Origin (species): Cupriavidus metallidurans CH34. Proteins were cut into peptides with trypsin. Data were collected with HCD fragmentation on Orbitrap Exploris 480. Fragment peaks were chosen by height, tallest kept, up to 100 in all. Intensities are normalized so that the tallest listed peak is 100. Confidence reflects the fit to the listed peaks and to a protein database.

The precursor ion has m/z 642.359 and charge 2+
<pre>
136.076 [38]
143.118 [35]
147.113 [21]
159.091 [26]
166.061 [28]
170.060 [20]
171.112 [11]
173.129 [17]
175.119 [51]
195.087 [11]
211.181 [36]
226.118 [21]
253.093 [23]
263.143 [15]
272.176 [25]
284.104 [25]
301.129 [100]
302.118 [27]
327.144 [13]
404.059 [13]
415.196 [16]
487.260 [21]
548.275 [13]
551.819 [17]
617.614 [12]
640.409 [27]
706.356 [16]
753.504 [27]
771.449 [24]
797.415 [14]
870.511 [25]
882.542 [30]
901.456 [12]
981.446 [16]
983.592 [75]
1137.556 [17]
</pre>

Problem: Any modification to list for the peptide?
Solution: None to report.

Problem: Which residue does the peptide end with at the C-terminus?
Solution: Arginine, R.

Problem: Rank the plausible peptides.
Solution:
  YHTEIIAPALR, high, 99%

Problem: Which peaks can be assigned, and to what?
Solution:
- imm(Y), 136.08
- y1, 175.12
- b2, 301.13
- y10-18^2, 551.82
- y6, 640.41
- y7, 753.50
- y8, 882.54
- y9, 983.59

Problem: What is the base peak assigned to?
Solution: The m/z 301.129 peak is b2, meaning the first 2 residues (YH), charge 1+.

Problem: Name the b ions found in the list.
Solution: b2.

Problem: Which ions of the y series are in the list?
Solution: y1, y6, y7, y8 and y9.

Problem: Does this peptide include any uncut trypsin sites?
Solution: None.